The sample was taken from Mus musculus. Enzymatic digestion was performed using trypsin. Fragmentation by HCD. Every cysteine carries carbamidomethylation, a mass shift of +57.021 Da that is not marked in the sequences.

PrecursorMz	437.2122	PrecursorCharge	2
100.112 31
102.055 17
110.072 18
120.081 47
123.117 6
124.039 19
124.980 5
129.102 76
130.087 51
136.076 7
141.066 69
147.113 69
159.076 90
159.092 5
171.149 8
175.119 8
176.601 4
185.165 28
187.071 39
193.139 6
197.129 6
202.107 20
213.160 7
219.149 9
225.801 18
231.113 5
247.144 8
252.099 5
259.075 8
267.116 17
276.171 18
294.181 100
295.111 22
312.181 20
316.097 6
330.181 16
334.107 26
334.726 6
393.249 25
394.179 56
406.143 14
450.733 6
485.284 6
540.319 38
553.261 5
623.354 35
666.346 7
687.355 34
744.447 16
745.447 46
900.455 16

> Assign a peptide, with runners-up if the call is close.
1. GEM[Oxidation]FVFK	confident, 99%

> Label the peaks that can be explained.
147.11 -> y1+; 294.18 -> y2+; 393.25 -> y3+; 540.32 -> y4+; 687.36 -> y5+; 187.07 -> b2+; 334.11 -> b3+; 129.10 -> y1-H2O+; 130.09 -> y1-NH3+; 276.17 -> y2-H2O+; 623.35 -> y5-CH4SO+; 316.10 -> b3-H2O+; 159.08 -> a2+; 219.15 -> internal FV-CO; 247.14 -> internal FV; 267.12 -> internal M[Oxidation]F-CO; 295.11 -> internal M[Oxidation]F; 394.18 -> internal M[Oxidation]FV; 102.06 -> imm(E); 120.08 -> imm(F)